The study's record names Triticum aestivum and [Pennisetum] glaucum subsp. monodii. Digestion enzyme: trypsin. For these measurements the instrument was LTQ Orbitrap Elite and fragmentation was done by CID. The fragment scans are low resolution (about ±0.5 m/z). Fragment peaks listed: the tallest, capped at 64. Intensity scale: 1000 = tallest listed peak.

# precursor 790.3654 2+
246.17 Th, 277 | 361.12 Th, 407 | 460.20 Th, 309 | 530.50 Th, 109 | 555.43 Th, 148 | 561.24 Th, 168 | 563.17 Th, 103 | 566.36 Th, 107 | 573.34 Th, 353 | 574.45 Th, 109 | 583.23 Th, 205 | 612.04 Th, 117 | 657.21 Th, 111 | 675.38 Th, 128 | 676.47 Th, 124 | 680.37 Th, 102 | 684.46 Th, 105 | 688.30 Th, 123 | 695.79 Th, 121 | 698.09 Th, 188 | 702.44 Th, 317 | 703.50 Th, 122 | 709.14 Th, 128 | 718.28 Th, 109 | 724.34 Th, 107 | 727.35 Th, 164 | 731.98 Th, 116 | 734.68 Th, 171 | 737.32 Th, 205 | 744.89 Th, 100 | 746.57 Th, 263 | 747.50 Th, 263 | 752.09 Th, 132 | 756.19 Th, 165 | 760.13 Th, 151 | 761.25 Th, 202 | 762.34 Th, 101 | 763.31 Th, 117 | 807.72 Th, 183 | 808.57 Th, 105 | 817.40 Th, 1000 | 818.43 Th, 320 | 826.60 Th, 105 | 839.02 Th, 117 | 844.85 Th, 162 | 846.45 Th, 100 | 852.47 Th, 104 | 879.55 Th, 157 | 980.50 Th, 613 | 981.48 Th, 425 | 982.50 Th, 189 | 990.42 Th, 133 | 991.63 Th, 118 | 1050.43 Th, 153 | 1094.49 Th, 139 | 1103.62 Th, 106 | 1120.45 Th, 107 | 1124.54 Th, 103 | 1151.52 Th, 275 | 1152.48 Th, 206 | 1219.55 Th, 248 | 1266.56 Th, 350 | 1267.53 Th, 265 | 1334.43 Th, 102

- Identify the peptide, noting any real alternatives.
  ALEDGNYDELVDAR
Match probability: 0.99
Lower-ranked matches: nothing close

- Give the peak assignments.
  246.17  y2
361.12  y3
460.20  y4
573.34  y5
574.45  y5 isotope
583.23  b6-NH3
702.44  y6
703.50  y6 isotope
763.31  b7
817.40  y7
818.43  y7 isotope
980.50  y8
981.48  y8 isotope
990.42  b9-NH3
1094.49  y9
1120.45  b10
1151.52  y10
1152.48  y10 isotope
1219.55  b11
1266.56  y11
1267.53  y11 isotope
1334.43  b12